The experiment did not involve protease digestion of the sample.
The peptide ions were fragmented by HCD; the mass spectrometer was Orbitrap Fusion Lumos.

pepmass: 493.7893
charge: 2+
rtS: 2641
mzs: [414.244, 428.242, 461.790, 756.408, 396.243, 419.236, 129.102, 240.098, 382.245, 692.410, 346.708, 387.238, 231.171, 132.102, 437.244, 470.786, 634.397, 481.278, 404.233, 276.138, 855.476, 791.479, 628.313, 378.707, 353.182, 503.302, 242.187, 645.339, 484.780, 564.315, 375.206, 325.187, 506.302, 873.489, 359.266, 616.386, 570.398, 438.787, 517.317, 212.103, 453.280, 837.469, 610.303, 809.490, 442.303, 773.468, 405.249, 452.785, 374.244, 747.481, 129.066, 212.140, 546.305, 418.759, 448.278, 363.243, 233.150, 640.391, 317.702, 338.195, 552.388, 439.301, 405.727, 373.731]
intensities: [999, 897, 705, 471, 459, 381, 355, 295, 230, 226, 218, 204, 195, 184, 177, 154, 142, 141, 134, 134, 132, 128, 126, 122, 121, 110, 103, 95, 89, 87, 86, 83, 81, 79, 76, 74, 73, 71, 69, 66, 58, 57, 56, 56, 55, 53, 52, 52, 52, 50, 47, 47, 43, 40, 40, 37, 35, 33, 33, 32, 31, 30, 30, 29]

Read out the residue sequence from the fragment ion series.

Precursor record: m/z 493.7893 | charge 2+ | neutral mass 985.564 Da.

From a start of water plus a proton (19.018), the y ions read from the C-terminal end:
y1 132.102: +113.084 = L/I
y2 231.171: +99.069 = V
y3 359.266: +128.095 = K
y4 506.302: +147.036 = M(+15.99)
y5 634.397: +128.095 = K
y6 747.481: +113.084 = L/I
Step from the last y ion to MH+: 239.09 = an unassigned stretch

b series, N-terminal residue first, counted from a proton (1.007):
b ion 240.098: +239.091 = an unassigned stretch
b ion 353.182: +113.084 = L/I
b ion 481.278: +128.096 = K
b ion 628.313: +147.035 = M(+15.99)
b ion 756.408: +128.095 = K
b ion 855.476: +99.068 = V
The last b ion falls 113.08 short of MH+ minus water, which corresponds to L/I

Sequence with mass gaps: (239.091 Da)LKM(+15.99)KVL. L stands for leucine or isoleucine, which have the same mass.

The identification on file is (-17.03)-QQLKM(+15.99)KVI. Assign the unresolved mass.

Gap 239.091 -> (-17.03)-QQ (239.091)
Total: 985.563 Da calculated, 985.564 Da from the precursor.

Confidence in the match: 99%
Explained peaks:
132.102: y1
231.171: y2
359.266: y3
506.302: y4
634.397: y5
317.702: y5^2
747.481: y6
374.244: y6^2
240.098: b2
353.182: b3
481.278: b4
628.313: b5
756.408: b6
378.707: b6^2
855.476: b7
428.242: b7^2
442.303: y4-CH4SO
570.398: y5-CH4SO
564.315: b5-CH4SO
610.303: b5-H2O
692.410: b6-CH4SO
791.479: b7-CH4SO
837.469: b7-H2O
419.236: b7-H2O^2
212.103: a2
325.187: a3
453.280: a4
461.790: p-CH4SO^2
484.780: p-H2O^2
242.187: LK internal
276.138: KM(+15.99) internal
375.206: M(+15.99)KV internal
404.233: KM(+15.99)K internal
503.302: KM(+15.99)KV internal
517.317: LKM(+15.99)K internal